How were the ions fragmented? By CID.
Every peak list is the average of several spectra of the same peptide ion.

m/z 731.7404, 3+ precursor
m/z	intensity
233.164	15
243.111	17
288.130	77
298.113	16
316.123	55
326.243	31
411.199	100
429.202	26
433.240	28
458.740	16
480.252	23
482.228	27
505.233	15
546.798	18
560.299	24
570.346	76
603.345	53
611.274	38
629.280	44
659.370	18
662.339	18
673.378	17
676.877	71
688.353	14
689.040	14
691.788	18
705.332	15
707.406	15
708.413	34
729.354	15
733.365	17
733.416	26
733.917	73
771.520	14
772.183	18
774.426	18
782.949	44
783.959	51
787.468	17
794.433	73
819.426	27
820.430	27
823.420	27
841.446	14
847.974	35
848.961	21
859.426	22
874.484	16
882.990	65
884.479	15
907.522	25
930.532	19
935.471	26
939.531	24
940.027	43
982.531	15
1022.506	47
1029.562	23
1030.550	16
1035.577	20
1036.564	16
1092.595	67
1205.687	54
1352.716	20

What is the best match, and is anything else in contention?
EWLAEVIFLGQLSHPNLVK - 99%

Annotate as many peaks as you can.
- 288.130: a2
- 298.113: b2-H2O
- 316.123: b2
- 411.199: b3-H2O
- 429.202: b3
- 482.228: b4-H2O
- 546.798: y10 2+
- 570.346: y5
- 603.345: y11 2+
- 611.274: b5-H2O
- 629.280: b5
- 676.877: y12 2+
- 707.406: y6
- 733.416: y13 2+
- 774.426: y14-NH3 2+
- 782.949: y14 2+
- 794.433: y7
- 823.420: b7-H2O
- 874.484: y16-NH3 2+
- 882.990: y16 2+
- 907.522: y8
- 930.532: y17-H2O 2+
- 939.531: y17 2+
- 940.027: y17 2+ iso1
- 1035.577: y9
- 1036.564: y9 iso1
- 1092.595: y10
- 1205.687: y11

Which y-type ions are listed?
y5, y6, y7, y8, y9, y10, y11, y12, y13, y14, y16 and y17.

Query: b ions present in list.
b2, b3 and b5.

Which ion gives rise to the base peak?
At m/z 411.199 the ion is b3-H2O, which denotes the first 3 residues (EWL), charge 1+ after loss of water.

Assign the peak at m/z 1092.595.
You are looking at y10 at m/z 1092.595, which corresponds to the last 10 residues (GQLSHPNLVK), charge 1+.